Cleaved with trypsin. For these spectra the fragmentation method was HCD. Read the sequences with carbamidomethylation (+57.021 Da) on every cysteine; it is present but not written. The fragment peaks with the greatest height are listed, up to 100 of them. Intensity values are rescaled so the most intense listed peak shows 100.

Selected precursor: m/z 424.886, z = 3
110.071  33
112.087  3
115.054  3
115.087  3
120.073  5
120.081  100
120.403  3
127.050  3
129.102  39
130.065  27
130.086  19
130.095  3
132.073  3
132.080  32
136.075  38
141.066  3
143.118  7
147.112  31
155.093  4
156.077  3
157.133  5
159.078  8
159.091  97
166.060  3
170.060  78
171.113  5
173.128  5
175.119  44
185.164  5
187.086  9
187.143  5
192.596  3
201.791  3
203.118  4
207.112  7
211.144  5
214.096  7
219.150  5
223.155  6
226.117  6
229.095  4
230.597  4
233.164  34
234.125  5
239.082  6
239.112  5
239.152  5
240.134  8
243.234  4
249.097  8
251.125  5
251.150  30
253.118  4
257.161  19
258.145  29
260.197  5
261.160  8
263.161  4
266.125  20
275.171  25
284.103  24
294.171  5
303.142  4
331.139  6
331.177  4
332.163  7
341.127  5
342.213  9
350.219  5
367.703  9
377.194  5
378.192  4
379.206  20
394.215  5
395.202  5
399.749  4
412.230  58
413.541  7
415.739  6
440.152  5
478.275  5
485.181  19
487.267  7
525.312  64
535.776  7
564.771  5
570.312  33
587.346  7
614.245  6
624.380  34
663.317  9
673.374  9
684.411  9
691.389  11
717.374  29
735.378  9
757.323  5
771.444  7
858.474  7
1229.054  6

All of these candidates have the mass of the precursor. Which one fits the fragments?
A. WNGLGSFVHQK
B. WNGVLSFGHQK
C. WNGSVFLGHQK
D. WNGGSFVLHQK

Option D. The number of matched b and y ions is 3 for A, 4 for B, 3 for C and 8 for D.

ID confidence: 99%
What each peak is:
120.08  immonium F
159.09  immonium W
525.31  y4
412.23  y3
129.10  y1-H2O
624.38  y5
110.07  immonium H
147.11  y1
251.15  int LH
258.15  y2-NH3
275.17  y2
284.10  b2-NH3
379.21  int LHQ
266.13  int HQ
485.18  b5-NH3
257.16  y2-H2O
130.09  y1-NH3
858.47  y7
771.44  y6
223.16  int LH-CO
478.28  int VLHQ
350.22  int VLH
395.20  y3-NH3
341.13  b3-NH3
263.16  y4 2+